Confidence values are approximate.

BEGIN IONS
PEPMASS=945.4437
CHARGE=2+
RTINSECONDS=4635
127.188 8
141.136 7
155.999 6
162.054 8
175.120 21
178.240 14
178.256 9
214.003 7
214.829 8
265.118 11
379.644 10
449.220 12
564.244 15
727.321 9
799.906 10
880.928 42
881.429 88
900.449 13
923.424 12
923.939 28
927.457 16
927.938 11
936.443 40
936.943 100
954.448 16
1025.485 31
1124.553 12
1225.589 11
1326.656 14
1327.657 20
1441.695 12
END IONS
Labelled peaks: p-NH3²⁺ 936.943 | y15²⁺+i 881.429 | y15²⁺ 880.928 | b8 936.443 | y9 1025.485 | y1 175.120 | y12+i 1327.657 | y8 954.448 | b4 564.244 | y12 1326.656 | y10 1124.553 | y13 1441.695 | b3 449.220 | a2 265.118 | y11 1225.589 | y5 727.321
Possible identities:
- EYRDTTVAGAVTQC[+57.0215]YR	firm
Modifications: carbamidomethylation on C14
Chemical formula: C79H124N24O28S
Bonds covered: 9 of 15
Source protein: Large ribosomal subunit protein eL20 (rpl-18A, O44480)
Protein positions: 99-114
Organism: Caenorhabditis elegans
Order taken from the database: Y2-R3, G9-V11, T12-Y15

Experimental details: In terms of species, the sample is from Caenorhabditis elegans. About 1,500 worms per replicate were lysed with SDS/guanidinium buffer, sonicated with glass beads, reduced, alkylated and digested by SP3. Label-free DDA HCD nanoLC-MS/MS used a 2 h gradient on a 50 cm C18 column with an Orbitrap Fusion Lumos. Recorded for this sample: material: whole body; genotype: wild type; treatment: Pseudomonas lurida MYb11; time: 12 h post L4 (young adult); medium: peptone-free medium plates. Protease for the digest: trypsin. Run on Orbitrap Fusion Lumos, fragmented with HCD.